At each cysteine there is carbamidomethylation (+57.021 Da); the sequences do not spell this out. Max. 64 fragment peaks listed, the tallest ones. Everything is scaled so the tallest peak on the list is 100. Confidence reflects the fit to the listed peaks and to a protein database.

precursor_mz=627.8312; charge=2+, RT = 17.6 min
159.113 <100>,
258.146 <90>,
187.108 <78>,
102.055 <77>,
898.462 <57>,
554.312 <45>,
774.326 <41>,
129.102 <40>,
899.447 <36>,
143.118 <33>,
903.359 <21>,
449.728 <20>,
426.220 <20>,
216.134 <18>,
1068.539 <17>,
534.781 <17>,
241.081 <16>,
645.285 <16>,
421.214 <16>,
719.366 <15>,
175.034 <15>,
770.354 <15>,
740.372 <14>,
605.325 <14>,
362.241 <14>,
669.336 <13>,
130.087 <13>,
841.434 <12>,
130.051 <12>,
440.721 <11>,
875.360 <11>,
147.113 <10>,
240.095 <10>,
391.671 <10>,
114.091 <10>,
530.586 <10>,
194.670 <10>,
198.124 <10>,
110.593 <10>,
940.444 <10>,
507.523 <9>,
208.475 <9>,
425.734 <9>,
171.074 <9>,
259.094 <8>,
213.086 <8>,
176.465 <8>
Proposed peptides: {"SVAVGTADHNRK": 0.99}
Modifications: none
Elemental formula: C51H87N19O18
Precursor mass error: +0.2 ppm
Share of listed intensity explained: 52%
Neutral mass: 1253.648 Da
Peptide ends: one end was not made by the enzyme
Order not fixed by the main ion series: S1-V2, H9-R11
Annotation: y1-H2O at 129.102; y1-NH3 at 130.087; y1 at 147.113; a2 at 159.113; b2 at 187.108; b3 at 258.146; y7++ at 421.214; y8-H2O++ at 440.721; y8++ at 449.728; y10++ at 534.781; y4 at 554.312; y5 at 669.336; y6 at 740.372; y7 at 841.434; y8 at 898.462; y10 at 1068.539

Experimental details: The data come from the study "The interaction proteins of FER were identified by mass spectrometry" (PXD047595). Material from Arabidopsis thaliana was analysed. Experimental condition: genotype: FER-GFP transgenic; treatment: FER-GFP pull-down. The proteins had been digested by trypsin. These are HCD spectra acquired on Q Exactive Plus.